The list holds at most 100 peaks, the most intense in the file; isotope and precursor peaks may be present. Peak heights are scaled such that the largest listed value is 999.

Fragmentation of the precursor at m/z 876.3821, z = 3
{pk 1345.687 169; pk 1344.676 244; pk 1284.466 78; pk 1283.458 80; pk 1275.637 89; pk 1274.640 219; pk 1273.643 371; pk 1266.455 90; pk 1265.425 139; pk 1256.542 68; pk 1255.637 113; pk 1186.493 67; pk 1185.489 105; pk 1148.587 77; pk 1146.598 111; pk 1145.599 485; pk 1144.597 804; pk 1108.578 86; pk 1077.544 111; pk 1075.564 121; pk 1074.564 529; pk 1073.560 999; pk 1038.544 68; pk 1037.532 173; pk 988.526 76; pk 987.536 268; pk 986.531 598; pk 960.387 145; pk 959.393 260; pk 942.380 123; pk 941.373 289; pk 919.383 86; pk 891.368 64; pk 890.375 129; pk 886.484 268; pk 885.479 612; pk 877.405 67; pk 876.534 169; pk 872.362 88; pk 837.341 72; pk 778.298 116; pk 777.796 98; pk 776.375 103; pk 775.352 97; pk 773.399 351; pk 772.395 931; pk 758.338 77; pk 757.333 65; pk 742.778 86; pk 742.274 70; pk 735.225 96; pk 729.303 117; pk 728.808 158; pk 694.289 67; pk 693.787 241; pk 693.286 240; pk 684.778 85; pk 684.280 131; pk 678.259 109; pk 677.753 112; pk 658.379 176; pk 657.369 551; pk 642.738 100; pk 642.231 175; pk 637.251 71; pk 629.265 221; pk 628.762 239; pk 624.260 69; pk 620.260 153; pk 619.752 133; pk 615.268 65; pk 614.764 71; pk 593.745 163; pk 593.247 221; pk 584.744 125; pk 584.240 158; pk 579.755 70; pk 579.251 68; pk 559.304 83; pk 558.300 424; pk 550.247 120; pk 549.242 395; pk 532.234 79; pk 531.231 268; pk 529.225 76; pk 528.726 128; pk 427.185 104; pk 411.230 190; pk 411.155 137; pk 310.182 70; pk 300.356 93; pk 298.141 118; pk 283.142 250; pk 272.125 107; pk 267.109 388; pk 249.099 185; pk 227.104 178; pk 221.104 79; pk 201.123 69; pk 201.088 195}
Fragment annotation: 201.088: EA internal, 227.104: PE internal, 249.099: b2-H2O+, 267.109: b2+, 272.125: AEA internal, 283.142: PGQ internal, 298.141: PEA internal, 310.182: y2+, 411.230: y3+, 427.185: PEAE internal, 528.726: b10-H3PO4++, 529.225: b10-H3PO4++ 13C, 531.231: b5-H2O+, 532.234: b5-H2O+ 13C, 549.242: b5+, 550.247: b5+ 13C, 558.300: y4+, 559.304: y4+ 13C, 593.247: b11-H3PO4++, 593.745: b11-H3PO4++ 13C, 624.260: PGQPED internal, 628.762: b12-H3PO4++, 629.265: b12-H3PO4++ 13C, 642.231: b11++, 642.738: b11++ 13C, 657.369: y5+, 677.753: b12++, 678.259: b12++ 13C, 693.286: b13-H3PO4++, 693.787: b13-H3PO4++ 13C, 694.289: b13-H3PO4++ 13C2, 728.808: b14-H3PO4++, 729.303: b14-H3PO4++ 13C, 735.225: PEDS(ph)PE internal, 742.274: b13++, 742.778: b13++ 13C, 757.333: b7-H2O+, 772.395: y6+, 773.399: y6+ 13C, 777.796: b14++, 778.298: b14++ 13C, 872.362: b8-H2O+, 885.479: y7+, 886.484: y7+ 13C, 890.375: b8+, 959.393: b9-H3PO4+, 986.531: y8+, 987.536: y8+ 13C, 1073.560: y9+, 1074.564: y9+ 13C, 1075.564: y9+ 13C2, 1144.597: y10+, 1145.599: y10+ 13C, 1146.598: y10+ 13C2, 1185.489: b11-H3PO4+, 1186.493: b11-H3PO4+ 13C, 1255.637: y11-H2O+, 1273.643: y11+, 1274.640: y11+ 13C, 1275.637: y11+ 13C2, 1283.458: b11+, 1284.466: b11+ 13C, 1344.676: y12+, 1345.687: y12+ 13C
Possible peptides:
  EHPGQPEDS(ph)PEAEASTLDVFTER(+6), 99%
Calculated monoisotopic mass: 2626.1168 Da
Error: +2.9 ppm
Cleavages seen: 14 of 22
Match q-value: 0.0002
Protein: Phosphofurin acidic cluster sorting protein 2 (PACS2, Q86VP3)
Location: 382-404
Residues the ladder does not order: E1-H2, P3-Q5, P6-D8, S9-E11, E22-R23

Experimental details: Material from Homo sapiens was analysed. Conditions of this sample: strain: Jurkat (CD22BBz CAR clone) co-incubated with NALM6; material: cells; time: 15 min co-incubation; extract: phosphopeptides (TiO2 and Fe-NTA enrichment); fraction: high pH fraction 6. Protease: trypsin. The fragmentation method was HCD, and the measurements were made on Q Exactive HF-X.